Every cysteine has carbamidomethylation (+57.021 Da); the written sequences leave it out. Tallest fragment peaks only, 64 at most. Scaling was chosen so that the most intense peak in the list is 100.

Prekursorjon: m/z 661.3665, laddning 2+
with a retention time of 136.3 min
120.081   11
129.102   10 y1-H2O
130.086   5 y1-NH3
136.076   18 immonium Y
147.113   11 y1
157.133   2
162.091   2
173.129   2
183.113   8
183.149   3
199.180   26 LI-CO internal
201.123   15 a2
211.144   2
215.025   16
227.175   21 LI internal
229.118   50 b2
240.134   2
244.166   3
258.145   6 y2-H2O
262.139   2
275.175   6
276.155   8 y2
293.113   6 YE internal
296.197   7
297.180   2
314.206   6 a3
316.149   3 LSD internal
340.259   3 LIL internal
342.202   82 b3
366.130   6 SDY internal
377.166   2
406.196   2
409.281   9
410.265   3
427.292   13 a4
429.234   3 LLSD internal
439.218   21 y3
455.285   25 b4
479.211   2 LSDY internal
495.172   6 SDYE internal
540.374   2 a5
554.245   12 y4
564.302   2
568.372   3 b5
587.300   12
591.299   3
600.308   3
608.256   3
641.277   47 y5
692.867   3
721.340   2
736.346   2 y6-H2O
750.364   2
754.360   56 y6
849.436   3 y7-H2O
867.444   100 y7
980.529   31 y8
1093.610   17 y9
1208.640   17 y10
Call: IDLILLSDYEK
Assignment confidence: 99%
Alternative assignments: none close
Chemical formula: C61H100N12O20
Monoisotopic mass: 1320.7177 Da
Error: +0.6 ppm
Matched intensity: 85%
From protein: Bifunctional protein HldE (hldE, B9L6V2)
Measured neutral mass: 1320.718 Da
Order not fixed by the main ion series: none

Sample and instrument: The sample derives from Nautilia sp. PV-1. Cells lysed in Laemmli buffer with sonication and urea, SDS-PAGE gel bands trypsin-digested, peptides desalted on a precolumn and separated on a 75 µm nano column; label-free spectral counting on Q Exactive HF with nanoelectrospray. Protein cleavage by trypsin. The measurements were made on Q Exactive HF.